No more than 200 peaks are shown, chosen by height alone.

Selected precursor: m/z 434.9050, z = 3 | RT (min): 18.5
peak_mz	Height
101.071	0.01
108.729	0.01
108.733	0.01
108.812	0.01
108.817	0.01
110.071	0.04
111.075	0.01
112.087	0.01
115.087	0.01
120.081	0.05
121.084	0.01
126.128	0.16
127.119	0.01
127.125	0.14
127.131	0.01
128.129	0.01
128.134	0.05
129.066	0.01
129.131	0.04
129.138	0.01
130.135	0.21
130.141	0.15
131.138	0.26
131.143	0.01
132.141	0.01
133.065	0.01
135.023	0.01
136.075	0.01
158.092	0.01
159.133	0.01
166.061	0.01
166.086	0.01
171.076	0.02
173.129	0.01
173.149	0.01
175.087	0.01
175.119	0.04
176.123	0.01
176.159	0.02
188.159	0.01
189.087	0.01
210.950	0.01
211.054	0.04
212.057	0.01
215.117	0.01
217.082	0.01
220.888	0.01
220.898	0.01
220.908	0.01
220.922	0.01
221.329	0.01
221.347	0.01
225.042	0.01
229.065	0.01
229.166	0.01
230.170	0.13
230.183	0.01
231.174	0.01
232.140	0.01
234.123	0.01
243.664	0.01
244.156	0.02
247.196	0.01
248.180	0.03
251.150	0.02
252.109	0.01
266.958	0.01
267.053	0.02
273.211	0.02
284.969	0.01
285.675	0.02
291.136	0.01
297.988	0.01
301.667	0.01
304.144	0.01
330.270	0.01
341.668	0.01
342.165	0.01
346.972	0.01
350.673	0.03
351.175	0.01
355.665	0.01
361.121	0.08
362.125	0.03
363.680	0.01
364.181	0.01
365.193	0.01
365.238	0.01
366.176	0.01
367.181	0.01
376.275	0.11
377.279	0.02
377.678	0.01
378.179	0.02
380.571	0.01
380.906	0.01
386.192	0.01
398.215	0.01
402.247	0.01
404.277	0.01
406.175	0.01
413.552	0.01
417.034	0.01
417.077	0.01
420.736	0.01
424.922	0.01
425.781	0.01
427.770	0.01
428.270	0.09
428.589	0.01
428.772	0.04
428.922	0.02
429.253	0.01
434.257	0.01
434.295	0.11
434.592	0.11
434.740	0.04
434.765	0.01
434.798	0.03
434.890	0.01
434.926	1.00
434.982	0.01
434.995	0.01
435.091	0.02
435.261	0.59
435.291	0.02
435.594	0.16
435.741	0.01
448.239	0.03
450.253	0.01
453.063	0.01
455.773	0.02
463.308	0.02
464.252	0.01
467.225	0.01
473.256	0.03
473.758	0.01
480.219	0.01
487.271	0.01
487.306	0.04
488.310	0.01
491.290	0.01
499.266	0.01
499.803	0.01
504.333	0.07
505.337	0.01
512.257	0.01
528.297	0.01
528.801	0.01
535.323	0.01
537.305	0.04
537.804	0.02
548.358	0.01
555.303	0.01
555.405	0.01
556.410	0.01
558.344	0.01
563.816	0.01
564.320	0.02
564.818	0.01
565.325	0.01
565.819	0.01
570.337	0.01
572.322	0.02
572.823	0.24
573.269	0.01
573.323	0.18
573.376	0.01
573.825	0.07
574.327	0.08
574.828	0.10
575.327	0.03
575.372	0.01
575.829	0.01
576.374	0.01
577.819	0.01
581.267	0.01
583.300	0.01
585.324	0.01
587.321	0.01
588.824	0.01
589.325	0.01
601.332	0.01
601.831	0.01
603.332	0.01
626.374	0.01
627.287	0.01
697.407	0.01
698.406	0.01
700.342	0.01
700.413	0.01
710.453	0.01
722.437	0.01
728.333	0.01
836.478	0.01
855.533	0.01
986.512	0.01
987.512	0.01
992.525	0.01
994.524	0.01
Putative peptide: TDLHNFAQK[TMT6plex] [99%]
Modifications: a TMT 6/10/11-plex tag on K9
Formula: C55[13C]4H92N15[15N]O17
Monoisotopic mass: 1301.6931 Da
Error: +0.1 ppm
Bond coverage: 8 of 8
From protein: Argininosuccinate synthase (argG, A0A6P1ZFM9)
Protein's organism: Oceanidesulfovibrio marinus
Peak labels: 131.138: reporter, 130.135: reporter, 126.128: reporter, 130.141: reporter, 127.125: reporter, 230.170: whole tag, 376.275: y1, 504.333: y2, 128.134: reporter, 120.081: Imm-F, 110.071: Imm-H, 487.306: y2-NH3, 129.131: reporter, 377.279: y1 M+1, 244.156: y2-NH3²⁺, 127.131: reporter, 231.174: whole tag M+1, 101.071: Imm-Q, 575.372: y3, 132.141: reporter M+1, 581.267: b5, 728.333: b6, 129.138: reporter, 217.082: b2, 505.337: y2 M+1, 189.087: a2, 365.193: int LHN, 836.478: y5, 488.310: y2-NH3 M+1, 480.219: int DLHN, 131.143: reporter, 128.129: reporter, 127.119: reporter, 558.344: y3-NH3, 366.176: int DLH, 291.136: b5²⁺, 487.271: y6²⁺, 601.332: y8²⁺, 601.831: y8²⁺ M+1, 512.257: int LHNF, 355.665: b6-H2O²⁺, 700.342: a6, 467.225: b4, 111.075: Imm-H M+1, 722.437: y4, 576.374: y3 M+1, 121.084: Imm-F M+1

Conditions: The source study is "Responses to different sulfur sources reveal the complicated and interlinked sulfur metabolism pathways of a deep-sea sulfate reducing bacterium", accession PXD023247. Source organism: Oceanidesulfovibrio marinus. Cells lysed by sonication in 8 M urea; reduced, alkylated, trypsin digested; TMT labelled, pooled; high-pH reverse-phase fractionation; nanoLC-MS/MS on Q Exactive Plus, NSI positive mode, data-dependent acquisition. Proteolysis: trypsin. Instrument and fragmentation method: Q Exactive Plus, HCD.